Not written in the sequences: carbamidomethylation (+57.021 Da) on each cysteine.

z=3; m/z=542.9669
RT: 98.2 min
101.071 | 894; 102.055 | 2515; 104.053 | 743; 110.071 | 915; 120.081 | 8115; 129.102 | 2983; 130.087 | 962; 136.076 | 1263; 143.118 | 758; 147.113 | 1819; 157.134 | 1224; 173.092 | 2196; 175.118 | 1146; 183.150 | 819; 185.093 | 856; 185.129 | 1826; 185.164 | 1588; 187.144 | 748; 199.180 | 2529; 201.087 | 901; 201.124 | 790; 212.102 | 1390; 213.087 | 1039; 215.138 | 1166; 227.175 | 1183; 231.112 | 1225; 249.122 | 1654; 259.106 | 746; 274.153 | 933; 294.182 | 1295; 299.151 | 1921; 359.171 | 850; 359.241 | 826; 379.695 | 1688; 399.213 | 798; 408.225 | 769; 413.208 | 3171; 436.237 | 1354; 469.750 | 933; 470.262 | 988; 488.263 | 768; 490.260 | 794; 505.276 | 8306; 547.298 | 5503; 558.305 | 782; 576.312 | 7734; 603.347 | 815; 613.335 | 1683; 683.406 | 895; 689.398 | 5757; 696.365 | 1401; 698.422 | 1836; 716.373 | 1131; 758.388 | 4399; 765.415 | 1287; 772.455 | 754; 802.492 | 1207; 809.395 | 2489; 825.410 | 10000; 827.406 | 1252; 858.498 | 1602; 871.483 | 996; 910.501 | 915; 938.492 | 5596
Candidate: PDIRDVEIIAPNFK
Posterior probability: 80%
Close rivals: PDLRDVEIIAPNFK (prob. 20%)
The I/L forms fit the peaks equally well.
Observed mass: 1625.879 Da
Fragment assignments (best match): b7 825.410, y4 505.276, imm F 120.081, y5 576.312, y6 689.398, b8 938.492, b7^2 413.208, y1-H2O 129.102, internal-II-CO 199.180, imm E 102.055, b5^2 299.151, internal-IA 185.129, y1 147.113, b6 696.365, internal-PN 212.102, y2 294.182, y13^2 765.415, internal-IA-CO 157.134, internal-II 227.175, b2 213.087, y1-NH3 130.087, b8^2 469.750, a8 910.501, a2 185.093, internal-PNF 359.171, y3 408.225

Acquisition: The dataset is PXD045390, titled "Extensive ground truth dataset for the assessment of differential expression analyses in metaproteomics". Proteolysis: trypsin. Which instrument and fragmentation? Orbitrap Exploris 480 and HCD.